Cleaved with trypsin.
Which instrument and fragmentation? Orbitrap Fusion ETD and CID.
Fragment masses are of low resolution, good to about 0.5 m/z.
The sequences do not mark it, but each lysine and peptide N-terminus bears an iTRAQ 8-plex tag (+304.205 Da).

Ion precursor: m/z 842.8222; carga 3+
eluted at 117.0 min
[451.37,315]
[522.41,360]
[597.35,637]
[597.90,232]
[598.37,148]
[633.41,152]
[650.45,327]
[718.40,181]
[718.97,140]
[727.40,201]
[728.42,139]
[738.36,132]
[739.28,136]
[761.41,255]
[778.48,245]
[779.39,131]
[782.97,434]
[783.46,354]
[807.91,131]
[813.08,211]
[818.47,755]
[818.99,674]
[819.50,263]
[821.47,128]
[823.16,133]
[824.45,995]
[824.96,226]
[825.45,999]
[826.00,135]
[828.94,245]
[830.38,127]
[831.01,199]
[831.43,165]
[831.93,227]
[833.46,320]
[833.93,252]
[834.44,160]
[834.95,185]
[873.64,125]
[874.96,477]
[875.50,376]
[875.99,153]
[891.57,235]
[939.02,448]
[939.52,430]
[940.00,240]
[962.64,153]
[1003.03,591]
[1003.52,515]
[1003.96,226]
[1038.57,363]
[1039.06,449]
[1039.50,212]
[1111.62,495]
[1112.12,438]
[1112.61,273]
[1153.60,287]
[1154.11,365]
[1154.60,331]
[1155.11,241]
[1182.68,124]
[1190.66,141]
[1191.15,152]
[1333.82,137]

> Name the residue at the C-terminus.
Lysine (K)

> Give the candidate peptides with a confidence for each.
NKLNDLEEALQQAK
Confidence: secure

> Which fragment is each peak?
{"y1": 451.37, "y2": 522.41, "y3": 650.45, "y4": 778.48, "y5": 891.57, "y6": 962.64, "y9": 1333.82, "b5^2+": 597.35, "b7^2+": 718.40, "b8^2+": 782.97, "b9^2+": 818.47, "b10^2+": 874.96, "b11^2+": 939.02, "b12^2+": 1003.03, "b13^2+": 1039.06, "y3-NH3": 633.41, "y4-NH3": 761.41, "y5-H2O": 873.64, "y4 13C": 779.39}

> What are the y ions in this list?
y1, y2, y3, y4, y5, y6 and y9.

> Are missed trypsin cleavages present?
The chain stayed uncut after K2, which makes 1.

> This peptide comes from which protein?
Keratin, type II cytoskeletal 2 epidermal (KRT2, P35908), residues 440 to 453.

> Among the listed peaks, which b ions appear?
b5, b7, b8, b9, b10, b11, b12 and b13.